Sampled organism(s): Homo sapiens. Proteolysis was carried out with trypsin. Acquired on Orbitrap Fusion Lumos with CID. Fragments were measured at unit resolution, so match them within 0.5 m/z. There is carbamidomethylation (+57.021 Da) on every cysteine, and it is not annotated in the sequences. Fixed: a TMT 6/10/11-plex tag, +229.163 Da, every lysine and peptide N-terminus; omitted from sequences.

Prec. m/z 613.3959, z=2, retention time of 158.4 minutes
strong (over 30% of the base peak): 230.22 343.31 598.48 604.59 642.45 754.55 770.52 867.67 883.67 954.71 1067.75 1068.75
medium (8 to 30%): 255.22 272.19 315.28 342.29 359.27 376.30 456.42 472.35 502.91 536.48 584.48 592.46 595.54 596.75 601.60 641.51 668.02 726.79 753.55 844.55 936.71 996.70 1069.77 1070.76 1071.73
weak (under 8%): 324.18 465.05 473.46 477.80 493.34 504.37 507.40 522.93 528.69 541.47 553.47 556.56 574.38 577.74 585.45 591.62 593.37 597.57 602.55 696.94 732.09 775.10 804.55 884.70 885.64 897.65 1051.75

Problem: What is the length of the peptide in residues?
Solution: A total of 9 residues.

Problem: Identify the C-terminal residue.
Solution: R (arginine).

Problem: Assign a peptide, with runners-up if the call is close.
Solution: ILQGLLSPR
Confidence: 99%

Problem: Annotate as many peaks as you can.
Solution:
y2-NH3 255.22
y2 272.19
a1 315.28
y3-NH3 342.29
b1 343.31
y3 359.27
b2 456.42
y4 472.35
a3 556.56
b3 584.48
parent-H2O^2 604.59
b4 641.51
y6 642.45
y7-NH3 753.55
b5 754.55
y7 770.52
b6 867.67
y8 883.67
y8 iso1 884.70
b7-H2O 936.71
b7 954.71
b8 1051.75

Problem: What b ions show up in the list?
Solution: b1, b2, b3, b4, b5, b6, b7 and b8.

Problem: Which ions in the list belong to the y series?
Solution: y2, y3, y4, y6, y7 and y8.

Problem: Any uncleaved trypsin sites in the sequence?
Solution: The peptide contains none.

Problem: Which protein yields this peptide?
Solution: Serine/threonine-protein kinase SIK3 (SIK3, Q9Y2K2), residues 968 to 976.